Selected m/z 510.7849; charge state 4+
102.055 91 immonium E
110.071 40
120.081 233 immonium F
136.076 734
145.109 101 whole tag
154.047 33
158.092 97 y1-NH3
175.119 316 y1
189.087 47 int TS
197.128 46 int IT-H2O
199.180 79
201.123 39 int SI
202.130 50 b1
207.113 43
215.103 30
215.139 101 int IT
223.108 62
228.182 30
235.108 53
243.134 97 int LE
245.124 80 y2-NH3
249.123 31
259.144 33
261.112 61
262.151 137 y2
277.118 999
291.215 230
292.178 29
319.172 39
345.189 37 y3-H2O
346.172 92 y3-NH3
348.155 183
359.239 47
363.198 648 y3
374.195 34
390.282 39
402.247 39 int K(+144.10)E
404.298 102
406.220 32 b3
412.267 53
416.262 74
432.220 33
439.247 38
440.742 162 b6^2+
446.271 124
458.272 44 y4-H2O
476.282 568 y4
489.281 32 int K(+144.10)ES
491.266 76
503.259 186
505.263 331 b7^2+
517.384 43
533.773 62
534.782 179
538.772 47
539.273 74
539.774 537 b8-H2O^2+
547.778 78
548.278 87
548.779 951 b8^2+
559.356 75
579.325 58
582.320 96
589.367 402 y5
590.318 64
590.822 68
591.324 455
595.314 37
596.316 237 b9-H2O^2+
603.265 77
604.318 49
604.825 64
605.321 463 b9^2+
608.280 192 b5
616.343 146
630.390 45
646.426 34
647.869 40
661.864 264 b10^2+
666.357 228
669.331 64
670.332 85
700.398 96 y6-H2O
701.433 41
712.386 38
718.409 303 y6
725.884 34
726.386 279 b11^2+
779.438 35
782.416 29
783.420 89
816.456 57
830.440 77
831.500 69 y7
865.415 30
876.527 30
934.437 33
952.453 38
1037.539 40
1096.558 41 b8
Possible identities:
  (+144.10)-GFGSDK(+144.10)ESILELITSR	very strong
Theoretical neutral mass: 2039.1143 Da
Mass error: -1.8 ppm
Matched intensity: 53%
Bond coverage: 13 of 15

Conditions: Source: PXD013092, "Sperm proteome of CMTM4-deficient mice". Sample: Mus musculus. Conditions of this sample: material: sperm; itraq mix: Cmtm4 knockout and wild type. Digestion: trypsin. Analysis was carried out on Q Exactive.